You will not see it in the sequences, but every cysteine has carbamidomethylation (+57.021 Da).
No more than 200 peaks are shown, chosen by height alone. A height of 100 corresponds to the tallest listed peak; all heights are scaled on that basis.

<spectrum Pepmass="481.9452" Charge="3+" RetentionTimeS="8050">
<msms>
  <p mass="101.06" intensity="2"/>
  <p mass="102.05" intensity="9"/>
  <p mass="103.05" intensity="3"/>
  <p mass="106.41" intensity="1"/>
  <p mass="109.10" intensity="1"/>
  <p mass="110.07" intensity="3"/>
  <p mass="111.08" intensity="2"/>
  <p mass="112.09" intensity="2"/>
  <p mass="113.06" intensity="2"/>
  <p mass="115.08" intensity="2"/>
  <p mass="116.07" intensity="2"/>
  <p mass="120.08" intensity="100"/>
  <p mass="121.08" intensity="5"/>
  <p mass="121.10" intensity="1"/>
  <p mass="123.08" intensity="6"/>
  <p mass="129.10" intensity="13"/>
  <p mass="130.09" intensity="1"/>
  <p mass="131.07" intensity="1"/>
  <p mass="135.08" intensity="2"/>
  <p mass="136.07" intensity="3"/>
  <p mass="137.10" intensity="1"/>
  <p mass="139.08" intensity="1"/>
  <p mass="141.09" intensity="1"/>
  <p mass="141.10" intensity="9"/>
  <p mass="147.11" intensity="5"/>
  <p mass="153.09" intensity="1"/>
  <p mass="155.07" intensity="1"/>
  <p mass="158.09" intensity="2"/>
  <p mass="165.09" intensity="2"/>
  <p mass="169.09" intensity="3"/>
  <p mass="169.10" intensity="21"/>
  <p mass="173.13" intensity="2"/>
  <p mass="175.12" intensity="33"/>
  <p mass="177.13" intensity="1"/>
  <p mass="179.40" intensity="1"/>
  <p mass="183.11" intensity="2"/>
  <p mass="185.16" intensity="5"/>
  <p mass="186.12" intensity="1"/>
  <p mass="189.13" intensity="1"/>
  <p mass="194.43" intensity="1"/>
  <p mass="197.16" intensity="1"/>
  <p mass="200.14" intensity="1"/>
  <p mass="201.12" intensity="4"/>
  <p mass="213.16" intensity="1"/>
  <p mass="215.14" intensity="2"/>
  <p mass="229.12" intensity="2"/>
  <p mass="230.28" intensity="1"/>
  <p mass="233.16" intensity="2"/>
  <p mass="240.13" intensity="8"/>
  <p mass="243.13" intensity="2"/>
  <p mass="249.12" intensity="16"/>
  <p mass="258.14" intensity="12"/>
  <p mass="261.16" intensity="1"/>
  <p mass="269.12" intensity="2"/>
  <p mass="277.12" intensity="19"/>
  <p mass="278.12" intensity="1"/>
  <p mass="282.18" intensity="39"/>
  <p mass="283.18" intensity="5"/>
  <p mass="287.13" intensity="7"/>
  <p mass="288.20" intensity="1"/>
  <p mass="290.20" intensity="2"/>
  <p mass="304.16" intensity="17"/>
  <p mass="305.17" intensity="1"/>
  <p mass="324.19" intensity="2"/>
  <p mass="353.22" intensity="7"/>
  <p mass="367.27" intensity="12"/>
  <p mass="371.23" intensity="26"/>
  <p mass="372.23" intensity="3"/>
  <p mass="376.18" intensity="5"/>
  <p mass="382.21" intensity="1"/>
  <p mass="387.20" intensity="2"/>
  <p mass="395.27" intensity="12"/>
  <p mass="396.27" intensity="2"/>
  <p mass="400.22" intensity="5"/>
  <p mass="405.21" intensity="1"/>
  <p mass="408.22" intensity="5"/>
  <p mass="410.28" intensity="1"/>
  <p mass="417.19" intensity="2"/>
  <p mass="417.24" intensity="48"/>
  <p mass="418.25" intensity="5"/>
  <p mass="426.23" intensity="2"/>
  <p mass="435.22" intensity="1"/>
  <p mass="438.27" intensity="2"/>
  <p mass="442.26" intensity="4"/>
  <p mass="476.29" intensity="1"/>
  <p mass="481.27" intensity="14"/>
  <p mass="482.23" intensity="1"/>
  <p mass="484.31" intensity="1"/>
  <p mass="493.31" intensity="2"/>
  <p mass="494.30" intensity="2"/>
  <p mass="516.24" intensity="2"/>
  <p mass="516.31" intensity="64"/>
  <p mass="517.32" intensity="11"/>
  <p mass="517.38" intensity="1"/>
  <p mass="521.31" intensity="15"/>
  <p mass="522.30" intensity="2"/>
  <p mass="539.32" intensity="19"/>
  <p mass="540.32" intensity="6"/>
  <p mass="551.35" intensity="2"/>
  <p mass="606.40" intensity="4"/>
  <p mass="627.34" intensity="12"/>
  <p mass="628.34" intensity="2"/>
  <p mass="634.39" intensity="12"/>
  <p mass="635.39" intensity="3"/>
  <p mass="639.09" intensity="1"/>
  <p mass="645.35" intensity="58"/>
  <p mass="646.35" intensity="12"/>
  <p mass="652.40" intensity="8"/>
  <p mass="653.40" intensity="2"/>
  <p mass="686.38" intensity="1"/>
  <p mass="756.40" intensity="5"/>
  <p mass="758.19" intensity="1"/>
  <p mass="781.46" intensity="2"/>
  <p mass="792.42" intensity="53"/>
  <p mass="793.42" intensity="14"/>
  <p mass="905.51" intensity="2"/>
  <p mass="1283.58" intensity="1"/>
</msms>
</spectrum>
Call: EKPALIFEVLER
Posterior probability: 99%
Molecular formula: C67H110N16O19; Monoisotopic mass: 1442.8133 Da; Matched intensity: 77%; From protein: RNA polymerase II-associated protein 3 (Rpap3, Q9D706); Position in protein: 601-612; Taxon: Mus musculus; Residues the ladder does not order: E1-K2, P3-A4
Peak assignments:
  102.05 a1
  112.09 imm R-NH3
  120.08 imm F
  121.08 imm F isotope
  158.09 y1-NH3
  169.10 b3-H2O++
  175.12 y1
  185.16 int VL-CO
  201.12 int EV-CO
  213.16 int VL
  215.14 int LE-CO
  229.12 int EV
  233.16 int IF-CO
  240.13 b2-H2O
  243.13 int LE
  249.12 int FE-CO
  258.14 b2
  261.16 int IF
  277.12 int FE
  278.12 int FE isotope
  282.18 int PAL
  283.18 int PAL isotope
  287.13 y2-NH3
  304.16 y2
  305.17 y2 isotope
  376.18 int FEV
  395.27 int PALI
  396.27 int PALI isotope
  400.22 y3-NH3
  408.22 b4-H2O
  417.24 y3
  418.25 y3 isotope
  426.23 b4
  516.31 y4
  517.32 y4 isotope
  521.31 b5-H2O
  539.32 b5
  540.32 b5 isotope
  627.34 y5-H2O
  628.34 y5-H2O isotope
  634.39 b6-H2O
  635.39 b6-H2O isotope
  645.35 y5
  646.35 y5 isotope
  652.40 b6
  653.40 b6 isotope
  781.46 b7-H2O
  792.42 y6
  793.42 y6 isotope
  905.51 y7

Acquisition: Taxonomy: Mus musculus. Sample conditions: strain: Pkd1 flox/flox; Pax8rtTA; TetOCre; material: primary kidney cell culture; extract: anti-Anks3 immunoprecipitate, 75 kDa gel band. Enzymatic digestion was performed using trypsin. Mass spectrometer: Q Exactive Plus.